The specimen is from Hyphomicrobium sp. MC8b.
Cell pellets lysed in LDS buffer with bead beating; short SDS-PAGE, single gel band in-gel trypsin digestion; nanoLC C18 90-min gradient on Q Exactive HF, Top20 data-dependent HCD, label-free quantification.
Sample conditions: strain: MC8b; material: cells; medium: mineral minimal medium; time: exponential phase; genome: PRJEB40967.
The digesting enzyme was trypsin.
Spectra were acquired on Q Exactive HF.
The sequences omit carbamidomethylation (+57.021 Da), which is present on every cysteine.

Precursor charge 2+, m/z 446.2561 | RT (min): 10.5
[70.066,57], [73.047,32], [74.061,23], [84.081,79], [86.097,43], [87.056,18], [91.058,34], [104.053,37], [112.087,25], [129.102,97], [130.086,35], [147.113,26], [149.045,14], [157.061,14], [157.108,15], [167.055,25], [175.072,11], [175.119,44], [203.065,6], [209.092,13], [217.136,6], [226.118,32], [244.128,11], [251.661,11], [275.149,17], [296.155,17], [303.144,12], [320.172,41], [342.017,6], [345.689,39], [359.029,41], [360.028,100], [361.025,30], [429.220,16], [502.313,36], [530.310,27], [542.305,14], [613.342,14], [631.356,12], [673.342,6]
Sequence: RYPITNK
Probability correct: 0.95
Modified residues: none
Formula: C40H66N12O11
Theoretical neutral mass: 890.4974 Da
Mass error: +0.3 ppm
Matched intensity: 49%
Cleavages seen: 4 of 6
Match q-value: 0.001
Protein: Glutamine-dependent NAD(+) synthetase (nadE, A0A1I7NWT0)
Residues: 543-549
Residues the ladder does not order: R1-Y2, P3-I4
Peak labels: 70.066 is imm(P), 74.061 is imm(T), 84.081 is imm(K-NH3), 86.097 is imm(L/I), 87.056 is imm(N), 112.087 is imm(R-NH3), 129.102 is y1-H2O, 130.086 is y1-NH3, 147.113 is y1, 244.128 is y2-NH3, 303.144 is b2-NH3, 320.172 is b2, 502.313 is a4, 530.310 is b4, 613.342 is b5-H2O, 631.356 is b5